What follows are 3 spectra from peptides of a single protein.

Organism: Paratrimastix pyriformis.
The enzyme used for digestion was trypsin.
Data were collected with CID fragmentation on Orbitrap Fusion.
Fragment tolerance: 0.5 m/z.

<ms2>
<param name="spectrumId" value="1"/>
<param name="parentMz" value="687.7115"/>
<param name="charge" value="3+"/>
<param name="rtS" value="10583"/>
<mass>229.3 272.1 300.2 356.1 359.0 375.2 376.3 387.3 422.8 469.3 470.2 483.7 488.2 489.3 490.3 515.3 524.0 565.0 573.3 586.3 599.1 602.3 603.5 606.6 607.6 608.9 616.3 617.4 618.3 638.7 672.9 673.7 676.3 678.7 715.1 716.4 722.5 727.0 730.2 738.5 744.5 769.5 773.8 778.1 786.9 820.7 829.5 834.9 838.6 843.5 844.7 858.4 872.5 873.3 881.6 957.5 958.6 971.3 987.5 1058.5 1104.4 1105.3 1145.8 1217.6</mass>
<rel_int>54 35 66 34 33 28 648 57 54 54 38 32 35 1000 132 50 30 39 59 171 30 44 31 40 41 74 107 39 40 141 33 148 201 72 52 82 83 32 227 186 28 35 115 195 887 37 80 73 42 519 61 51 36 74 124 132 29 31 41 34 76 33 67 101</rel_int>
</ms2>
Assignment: [Acetyl]-SGLSQAENQFIQNLLK[TMT6plex]
ID confidence: near certain, 99%
Alternatives: none found
Annotated peaks: 272.1 = a_3; 300.2 = b_3; 376.3 = y_1; 387.3 = b_4; 489.3 = y_2; 490.3 = y_2 13C; 515.3 = b_5; 586.3 = b_6; 602.3 = y_3; 673.7 = b_12(2+) or y_9(2+); 716.4 = y_4; 730.2 = b_13(2+); 738.5 = y_10(2+); 773.8 = y_11(2+); 778.1 = b_14-H2O(2+); 786.9 = b_14(2+); 843.5 = b_15(2+); 881.6 = y_13(2+); 957.5 = b_9 or y_6; 1104.4 = b_10; 1105.3 = b_10 13C; 1217.6 = b_11

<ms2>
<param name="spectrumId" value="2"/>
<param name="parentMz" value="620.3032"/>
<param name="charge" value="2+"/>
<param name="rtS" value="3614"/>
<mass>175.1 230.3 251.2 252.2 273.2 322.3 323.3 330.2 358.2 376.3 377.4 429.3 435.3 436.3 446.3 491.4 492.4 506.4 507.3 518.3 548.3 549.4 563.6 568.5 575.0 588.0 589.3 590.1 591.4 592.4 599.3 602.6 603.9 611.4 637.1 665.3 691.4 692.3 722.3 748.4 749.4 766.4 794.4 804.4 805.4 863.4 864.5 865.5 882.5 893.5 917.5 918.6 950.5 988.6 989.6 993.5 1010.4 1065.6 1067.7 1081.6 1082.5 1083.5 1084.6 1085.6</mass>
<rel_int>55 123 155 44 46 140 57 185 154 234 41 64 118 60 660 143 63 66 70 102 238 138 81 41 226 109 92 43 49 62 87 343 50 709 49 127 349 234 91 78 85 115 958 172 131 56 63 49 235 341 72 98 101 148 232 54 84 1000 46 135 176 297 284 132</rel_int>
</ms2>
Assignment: [TMT6plex]-QC[Carbamidomethyl]FEVGDR
ID confidence: near certain, 99%
Alternatives: none found
Annotated peaks: 175.1 = y_1; 273.2 = y_2-NH3; 330.2 = y_3-NH3 or a_1; 358.2 = b_1; 429.3 = y_4-NH3; 446.3 = y_4; 518.3 = b_2; 611.4 = prec-H2O(2+); 665.3 = b_3; 722.3 = y_6; 794.4 = b_4; 864.5 = y_7-H2O; 882.5 = y_7; 893.5 = b_5; 950.5 = b_6; 1065.6 = b_7

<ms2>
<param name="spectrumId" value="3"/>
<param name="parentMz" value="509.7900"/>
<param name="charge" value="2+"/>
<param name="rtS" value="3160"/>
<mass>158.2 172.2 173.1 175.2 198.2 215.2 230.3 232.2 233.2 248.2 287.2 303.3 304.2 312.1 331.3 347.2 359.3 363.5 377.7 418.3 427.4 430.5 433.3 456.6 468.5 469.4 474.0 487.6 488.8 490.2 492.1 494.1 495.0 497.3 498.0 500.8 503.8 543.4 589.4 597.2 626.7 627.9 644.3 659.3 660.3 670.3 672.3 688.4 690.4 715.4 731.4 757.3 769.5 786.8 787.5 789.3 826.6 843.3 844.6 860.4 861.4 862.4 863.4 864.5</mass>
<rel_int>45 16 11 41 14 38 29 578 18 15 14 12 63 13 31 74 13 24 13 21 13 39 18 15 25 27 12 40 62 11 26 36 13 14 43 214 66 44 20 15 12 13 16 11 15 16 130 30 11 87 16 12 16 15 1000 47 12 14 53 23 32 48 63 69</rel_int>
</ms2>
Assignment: [TMT6plex]-TVLEDGR
ID confidence: near certain, 98%
Alternatives: none found
Annotated peaks: 158.2 = y_1-NH3; 175.2 = y_1; 215.2 = y_2-NH3; 232.2 = y_2; 331.3 = b_1; 347.2 = y_3; 430.5 = b_2; 500.8 = prec-H2O(2+); 543.4 = b_3; 672.3 = b_4; 688.4 = y_6; 787.5 = b_5; 844.6 = b_6

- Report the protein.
  Leucine-rich repeat-containing protein 16 (PAPYR_6474, A0ABQ8UF81).

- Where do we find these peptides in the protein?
  SGLSQAENQFIQNLLK (2-17), QCFEVGDR (170-177), TVLEDGR (916-922).

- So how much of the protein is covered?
  They cover 3% of the protein, 31 of its 1009 residues.